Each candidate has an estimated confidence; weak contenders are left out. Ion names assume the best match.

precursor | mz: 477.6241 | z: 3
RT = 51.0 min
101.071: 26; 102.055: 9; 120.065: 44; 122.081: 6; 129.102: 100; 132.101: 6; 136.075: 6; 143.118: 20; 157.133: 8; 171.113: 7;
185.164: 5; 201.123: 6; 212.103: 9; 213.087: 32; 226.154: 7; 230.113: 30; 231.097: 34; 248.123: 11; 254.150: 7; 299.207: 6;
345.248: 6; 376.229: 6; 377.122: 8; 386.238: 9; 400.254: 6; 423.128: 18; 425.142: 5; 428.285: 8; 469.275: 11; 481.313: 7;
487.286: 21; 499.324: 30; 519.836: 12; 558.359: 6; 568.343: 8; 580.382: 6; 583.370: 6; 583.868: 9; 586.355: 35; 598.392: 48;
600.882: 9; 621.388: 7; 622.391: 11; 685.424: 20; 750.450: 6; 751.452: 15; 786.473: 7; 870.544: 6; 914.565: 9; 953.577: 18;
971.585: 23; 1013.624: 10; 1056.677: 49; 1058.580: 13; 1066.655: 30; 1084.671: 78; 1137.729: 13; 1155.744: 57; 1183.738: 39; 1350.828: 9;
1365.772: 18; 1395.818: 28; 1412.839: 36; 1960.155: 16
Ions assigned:
y1 +T 120.065
y2 +Q 248.123
b2 +GL 171.113
b3 +K 299.207
b4 +S 386.238
b5 +L 499.324
b6 +V 598.392
b7 +S 685.424
b9 +KG 870.544
b10 +T 971.585
b11 +L 1084.671
b12 +V 1183.738
y1-H2O 102.055
y2-H2O 230.113
y2-NH3 231.097
b5-H2O 481.313
b6-H2O 580.382
b10-H2O 953.577
b11-H2O 1066.655
b12-H2O 2+ 583.370
a2 143.118
a11 1056.677
a12 1155.744
internal SL 201.123
internal KGTL 400.254
internal KSLV 428.285
immonium Q 101.071
Potential peptides: {"GLKSLVSKGTLVQT": "50%", "GIKSLVSKGTLVQT": "50%"}
Leucine and isoleucine cannot be told apart here.
Precursor neutral mass: 1429.850 Da

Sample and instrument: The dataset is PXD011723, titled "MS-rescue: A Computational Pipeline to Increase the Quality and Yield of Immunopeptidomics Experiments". The sample under study is from Homo sapiens. No enzymatic digestion preceded the measurement of these peptides. Acquired on Orbitrap Fusion Lumos.